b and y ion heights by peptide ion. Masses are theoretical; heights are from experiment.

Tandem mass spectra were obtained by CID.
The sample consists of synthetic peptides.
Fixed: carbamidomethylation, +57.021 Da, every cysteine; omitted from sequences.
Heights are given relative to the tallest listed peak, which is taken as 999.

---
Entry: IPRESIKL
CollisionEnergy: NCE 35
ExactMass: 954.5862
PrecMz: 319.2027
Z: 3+
mz: [373.281,412.753,421.758]
rel_int: [30,20,999]
annotation: ["y3","b7 2+","y7 2+"]

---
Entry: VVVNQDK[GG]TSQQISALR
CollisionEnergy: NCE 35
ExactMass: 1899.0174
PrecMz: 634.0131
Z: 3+
mz: [199.144,288.203,298.213,344.211,359.240,408.240,412.255,446.272,451.756,499.767,502.280,540.314,543.283,559.356,607.312,623.349,655.341,671.341,680.863,687.415,727.884,744.892,771.400,801.913,806.918,815.473,851.448,863.460,897.479,900.982,902.505,998.527,1003.553,1085.559,1213.617]
rel_int: [110,30,80,30,70,50,30,480,60,20,60,70,20,330,60,80,40,110,230,240,90,70,30,300,20,70,999,20,60,60,60,40,30,30,10]
annotation: ["b2","y2","b3","y6 2+","y3","y7 2+","b4","y4","y8 2+","b8 2+","y9 2+","b5","b9 2+","y5","b10 2+","y10 2+","b6","b11 2+","y11 2+","y6","b12 2+","y12 2+","b13 2+","y13 2+","b14 2+","y7","y14 2+","b15 2+","b7","y15 2+","y8","b8","y9","b9","b10"]

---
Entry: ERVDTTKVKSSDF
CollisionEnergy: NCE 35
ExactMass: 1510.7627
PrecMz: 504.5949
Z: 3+
mz: [166.086,250.627,281.113,286.151,351.674,385.219,405.721,415.722,455.177,456.245,465.256,500.246,529.304,564.283,572.820,583.272,601.294,613.817,616.336,673.849,682.341,702.342,810.436,830.437,911.483]
rel_int: [130,10,160,20,10,20,150,50,30,589,120,150,100,30,40,180,80,50,90,999,589,220,100,60,40]
annotation: ["y1","b4 2+","y2","b2","b6 2+","b3","y7 2+","b7 2+","y4","y8 2+","b8 2+","b4","b9 2+","y10 2+","b10 2+","y5","b5","y11 2+","b11 2+","b12 2+","y6","b6","y7","b7","y8"]

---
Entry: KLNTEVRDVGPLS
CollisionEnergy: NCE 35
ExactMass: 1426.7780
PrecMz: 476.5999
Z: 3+
mz: [457.277,528.296,556.807,586.320,605.333,661.875]
rel_int: [20,20,110,20,50,999]
annotation: ["b4","b9 2+","b10 2+","b5","b11 2+","b12 2+"]

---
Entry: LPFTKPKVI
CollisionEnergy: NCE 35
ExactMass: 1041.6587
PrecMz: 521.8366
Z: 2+
mz: [211.144,231.170,342.708,358.213,359.265,406.755,416.768,456.318,459.260,465.295,584.413,587.355,684.408,685.461,812.503,832.529,911.571,929.582]
rel_int: [60,50,40,30,10,70,190,689,30,999,30,50,30,100,70,180,30,40]
annotation: ["b2","y2","b6 2+","b3","y3","b7 2+","y7 2+","y4","b4","y8 2+","y5","b5","b6","y6","b7","y7","b8","y8"]

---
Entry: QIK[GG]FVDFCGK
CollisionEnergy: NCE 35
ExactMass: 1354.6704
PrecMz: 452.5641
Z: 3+
mz: [204.134,242.150,256.120,313.634,316.182,363.168,364.165,365.716,423.229,436.702,484.288,511.233,557.771,614.313,626.260,631.356,725.329]
rel_int: [20,20,50,210,20,230,110,130,60,40,10,290,80,370,999,10,80]
annotation: ["y2","b2","y4 2+","y5 2+","b4 2+","y6 2+","y3","b5 2+","b6 2+","y7 2+","b3","y4","y8 2+","y9 2+","y5","b4","y6"]

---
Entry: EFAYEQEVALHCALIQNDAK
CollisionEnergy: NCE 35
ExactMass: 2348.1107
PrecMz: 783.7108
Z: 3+
mz: [277.118,348.155,401.227,447.220,575.278,585.290,640.261,641.832,659.309,677.351,688.362,726.885,739.324,768.320,774.843,791.406,801.446,831.385,855.436,872.484,887.927,919.957,996.431,1001.489,1032.514,1037.007,1066.491,1067.468,1110.541]
rel_int: [20,30,20,40,130,210,20,130,40,549,170,160,30,20,110,70,120,40,490,20,10,999,40,330,40,400,20,30,10]
annotation: ["b2","b3","y7 2+","y4","y5","y10 2+","b5","y11 2+","b11 2+","y12 2+","y6","y13 2+","b12 2+","b6","b13 2+","y14 2+","y7","b14 2+","y15 2+","y8","b15 2+","y16 2+","b8","y17 2+","y9","y18 2+","b18 2+","b9","y19 2+"]

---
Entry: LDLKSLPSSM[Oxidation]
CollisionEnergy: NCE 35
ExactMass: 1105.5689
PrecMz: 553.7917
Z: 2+
mz: [166.053,229.118,253.085,340.117,342.202,383.194,384.237,437.170,439.736,470.297,471.269,497.250,637.286,670.413,765.381,767.466,854.498,878.465,941.530,993.492]
rel_int: [20,40,80,60,30,20,60,999,480,70,50,40,80,999,80,100,80,130,140,20]
annotation: ["y1","b2","y2","y3","b3","y7 2+","b7 2+","y4","y8 2+","b4","b9 2+","y9 2+","y6","b6","y7","b7","b8","y8","b9","y9"]

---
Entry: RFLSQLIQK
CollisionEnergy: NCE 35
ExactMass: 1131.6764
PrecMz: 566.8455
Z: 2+
mz: [275.171,373.221,388.255,417.261,429.763,501.340,504.293,632.352,716.430,745.436,829.514,858.520,976.583,986.578]
rel_int: [130,60,80,50,30,50,30,270,40,589,20,999,40,410]
annotation: ["y2","b6 2+","y3","b3","b7 2+","y4","b4","b5","y6","b6","y7","b7","y8","b8"]

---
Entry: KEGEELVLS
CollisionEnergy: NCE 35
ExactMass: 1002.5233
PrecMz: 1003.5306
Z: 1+
mz: [444.209,573.251,686.336,785.404,875.436,898.488]
rel_int: [30,50,180,749,20,999]
annotation: ["b4","b5","b6","b7","y8","b8"]

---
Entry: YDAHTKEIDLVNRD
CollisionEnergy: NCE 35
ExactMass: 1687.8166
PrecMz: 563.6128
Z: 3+
mz: [244.100,252.132,279.098,290.146,308.674,350.135,358.672,366.188,404.189,422.730,423.193,479.735,487.194,503.257,537.249,551.299,588.241,593.791,601.822,616.341,643.325,670.352,700.346,705.870,716.336,731.368,763.384,778.397,844.452,845.379,958.463,973.495,1073.490,1101.590,1202.638]
rel_int: [22,22,189,22,33,78,33,22,488,67,178,355,222,932,999,600,122,444,311,966,355,411,200,810,155,777,155,222,100,144,78,55,67,11,11]
annotation: ["b4 2+","y4 2+","b2","y2","y5 2+","b3","b6 2+","y6 2+","y3","y7 2+","b7 2+","b8 2+","b4","y4","b9 2+","y9 2+","b5","b10 2+","y10 2+","y5","b11 2+","y11 2+","b12 2+","y12 2+","b6","y6","y13 2+","b13 2+","y7","b7","b8","y8","b9","y9","y10"]

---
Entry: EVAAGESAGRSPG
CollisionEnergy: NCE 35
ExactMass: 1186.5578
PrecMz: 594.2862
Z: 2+
mz: [173.092,229.118,260.124,272.646,300.155,316.162,371.193,409.194,416.225,428.214,444.712,464.728,473.247,480.231,508.244,529.765,544.284,556.770,557.257,631.316,644.289,715.326,760.358,772.347,817.380,888.417,928.448,959.454,1015.480]
rel_int: [226,40,373,53,107,27,187,93,226,27,160,67,999,652,706,240,719,719,652,746,919,773,173,213,826,453,479,253,813]
annotation: ["y2","b2","y3","y6 2+","b3","y7 2+","b4","y9 2+","y4","b5","y10 2+","b10 2+","y5","y11 2+","b11 2+","y12 2+","y6","b12 2+","b6","y7","b7","b8","y8","b9","y9","y10","b10","y11","b11"]

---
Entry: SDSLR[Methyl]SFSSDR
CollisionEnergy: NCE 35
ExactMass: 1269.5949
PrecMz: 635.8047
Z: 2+
mz: [290.146,464.210,491.259,534.775,573.299,592.289,611.278,698.310,807.400,894.432,981.464,1096.491]
rel_int: [10,20,10,999,20,10,50,100,20,80,10,220]
annotation: ["y2","y4","y8 2+","y9 2+","b5","y10 2+","y5","y6","b7","b8","b9","b10"]